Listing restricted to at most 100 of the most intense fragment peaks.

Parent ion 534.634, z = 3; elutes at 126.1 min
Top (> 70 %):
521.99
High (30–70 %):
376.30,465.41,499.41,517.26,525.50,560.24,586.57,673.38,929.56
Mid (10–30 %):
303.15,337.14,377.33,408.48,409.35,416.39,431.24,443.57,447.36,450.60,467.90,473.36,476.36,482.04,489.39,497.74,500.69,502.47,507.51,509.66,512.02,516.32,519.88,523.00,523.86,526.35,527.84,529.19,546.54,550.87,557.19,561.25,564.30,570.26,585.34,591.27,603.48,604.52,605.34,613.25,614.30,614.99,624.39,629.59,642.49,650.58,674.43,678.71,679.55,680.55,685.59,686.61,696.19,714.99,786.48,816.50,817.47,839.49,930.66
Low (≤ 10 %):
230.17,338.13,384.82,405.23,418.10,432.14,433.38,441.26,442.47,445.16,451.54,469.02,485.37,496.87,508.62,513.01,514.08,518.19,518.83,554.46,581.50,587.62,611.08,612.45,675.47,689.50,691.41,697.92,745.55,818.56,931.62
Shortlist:
- (tmt)-LIC(cam)EALIEQGAR 90%
Mods: a TMT 6/10/11-plex tag on the N-terminus and carbamidomethylation on C3
Share of listed intensity explained: 31%
Backbone bonds with an ion: 5 of 11
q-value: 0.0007
Species: Homo sapiens
Precursor neutral mass: 1600.880 Da
Fragment matches: 521.99: b7^2+, 465.41: b6^2+, 560.24: y5, 586.57: b8^2+, 673.38: y6, 929.56: b6, 816.50: b5, 674.43: y6 isotope, 303.15: y3, 431.24: y4, 817.47: b5 isotope, 561.25: y5 isotope, 930.66: b6 isotope, 650.58: b9^2+, 786.48: y7, 432.14: y4 isotope, 384.82: y7-H2O^2+

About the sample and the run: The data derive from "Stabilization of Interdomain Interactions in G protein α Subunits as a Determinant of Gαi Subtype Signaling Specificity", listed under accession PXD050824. The sample originates from Homo sapiens. The protease here was trypsin. Spectra were acquired by CID fragmentation; the instrument was Orbitrap Fusion. Expect fragment mass errors of up to 0.5 m/z.